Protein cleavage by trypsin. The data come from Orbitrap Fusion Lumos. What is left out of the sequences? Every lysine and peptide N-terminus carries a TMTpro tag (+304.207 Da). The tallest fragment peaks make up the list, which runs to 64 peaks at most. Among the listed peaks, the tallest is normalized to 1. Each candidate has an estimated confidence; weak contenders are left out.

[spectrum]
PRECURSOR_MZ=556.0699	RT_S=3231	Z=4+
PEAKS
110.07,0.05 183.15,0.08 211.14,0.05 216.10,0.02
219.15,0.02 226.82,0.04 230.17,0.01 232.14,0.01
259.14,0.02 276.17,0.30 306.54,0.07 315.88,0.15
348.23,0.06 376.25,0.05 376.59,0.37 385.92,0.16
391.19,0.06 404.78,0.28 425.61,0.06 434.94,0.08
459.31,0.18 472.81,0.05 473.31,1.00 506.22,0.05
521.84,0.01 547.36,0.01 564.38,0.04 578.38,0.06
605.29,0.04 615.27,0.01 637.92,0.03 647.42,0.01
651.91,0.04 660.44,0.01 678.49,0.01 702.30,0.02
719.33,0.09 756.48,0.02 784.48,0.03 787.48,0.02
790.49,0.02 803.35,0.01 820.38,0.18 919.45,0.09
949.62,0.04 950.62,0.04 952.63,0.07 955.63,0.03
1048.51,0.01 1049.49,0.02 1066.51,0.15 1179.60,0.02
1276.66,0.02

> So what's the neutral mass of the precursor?
First m/z − 1.00728, then × 4: 2220.250 Da.

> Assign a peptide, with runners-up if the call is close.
{"AKHPLFVTNVDDTR": "confident"}

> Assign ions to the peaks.
| m/z | ion |
|---|---|
| 473.31 | b3 2+ |
| 276.17 | y2 |
| 404.78 | b2 2+ |
| 820.38 | y7 |
| 385.92 | b5 3+ |
| 315.88 | b3 3+ |
| 1066.51 | y9 |
| 919.45 | y8 |
| 719.33 | y6 |
| 434.94 | b6 3+ |
| 183.15 | internal PL-CO |
| 578.38 | b5 2+ |
| 391.19 | y3 |
| 348.23 | b4 3+ |
| 110.07 | immonium H |
| 506.22 | y4 |
| 211.14 | internal PL |
| 376.25 | b1 |
| 605.29 | y5 |
| 651.91 | b6 2+ |
| 1179.60 | y10 |
| 702.30 | y6-NH3 |
| 259.14 | y2-NH3 |
| 1276.66 | y11 |
| 216.10 | internal TN |
| 1049.49 | y9-NH3 |
| 521.84 | b4 2+ |
| 803.35 | y7-NH3 |
| 1048.51 | y9-H2O |

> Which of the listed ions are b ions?
b1, b2, b3, b4, b5 and b6.

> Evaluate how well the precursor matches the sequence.
-0.3 ppm, based on a calculated m/z of 556.0701.

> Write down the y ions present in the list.
y2, y3, y4, y5, y6, y7, y8, y9, y10 and y11.